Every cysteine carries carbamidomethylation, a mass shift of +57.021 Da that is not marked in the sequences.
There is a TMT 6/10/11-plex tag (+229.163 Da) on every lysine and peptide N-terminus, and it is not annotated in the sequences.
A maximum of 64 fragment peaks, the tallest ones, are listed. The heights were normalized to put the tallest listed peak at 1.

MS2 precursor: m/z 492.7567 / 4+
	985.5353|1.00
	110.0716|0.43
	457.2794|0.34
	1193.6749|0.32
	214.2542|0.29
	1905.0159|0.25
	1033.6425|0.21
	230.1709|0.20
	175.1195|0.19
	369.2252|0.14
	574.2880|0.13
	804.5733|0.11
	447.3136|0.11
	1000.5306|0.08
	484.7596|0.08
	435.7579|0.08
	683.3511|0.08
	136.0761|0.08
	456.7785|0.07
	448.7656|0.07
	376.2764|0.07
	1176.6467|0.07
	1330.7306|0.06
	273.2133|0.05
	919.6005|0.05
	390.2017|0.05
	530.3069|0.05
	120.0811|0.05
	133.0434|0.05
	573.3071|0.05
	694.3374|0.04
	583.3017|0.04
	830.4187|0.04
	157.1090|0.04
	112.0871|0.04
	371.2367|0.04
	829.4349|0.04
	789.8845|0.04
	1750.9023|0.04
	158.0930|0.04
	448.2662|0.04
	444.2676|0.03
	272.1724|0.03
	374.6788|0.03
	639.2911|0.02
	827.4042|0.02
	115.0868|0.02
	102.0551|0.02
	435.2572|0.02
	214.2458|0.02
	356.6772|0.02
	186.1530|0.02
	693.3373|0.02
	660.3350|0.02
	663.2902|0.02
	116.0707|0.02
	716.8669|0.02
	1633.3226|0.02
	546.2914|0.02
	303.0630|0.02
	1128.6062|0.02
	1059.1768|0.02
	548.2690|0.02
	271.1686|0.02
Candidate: CTM[+15.9949]HCNDKAK
Match probability: 99%
Modified residues: oxidation on M3
Molecular formula: C72[13C]12H141N20[15N]3O24S3
Monoisotopic mass: 1966.9996 Da
Error: -0.9 ppm
Cleavages seen: 8 of 9
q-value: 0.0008
Protein's organism: Homo sapiens
Order not fixed by the main ion series: T2-M3
Peak labels: 110.07 [immonium H], 1193.67 [y6+], 1033.64 [y5+], 230.17 [whole tag], 574.29 [b3-CH4SO+], 804.57 [y3+], 447.31 [y2+], 376.28 [y1+], 1176.65 [y6-NH3+], 1330.73 [y7+], 919.60 [y4+], 390.20 [b1+], 133.04 [immonium C(cam)]

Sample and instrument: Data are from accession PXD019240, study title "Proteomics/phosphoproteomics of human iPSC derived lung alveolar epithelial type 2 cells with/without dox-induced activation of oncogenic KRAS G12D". The sample material stems from Homo sapiens. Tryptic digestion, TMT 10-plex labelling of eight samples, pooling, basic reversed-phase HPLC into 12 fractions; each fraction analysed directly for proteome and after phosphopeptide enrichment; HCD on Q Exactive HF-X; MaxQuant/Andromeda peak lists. Sample details: strain: iPSC line with NKX2-1 GFP and SFTPC tdTomato reporters; material: iPSC-derived alveolar epithelial type 2 cells; genotype: doxycycline-inducible KRAS G12D in AAVS1; extract: whole proteome; tmt mix: doxycycline vs vehicle. Enzymatic digestion was performed using trypsin. Acquisition instrument: Q Exactive HF-X. Fragment m/z values are singly charged equivalents where a charge could be assigned, and as recorded otherwise.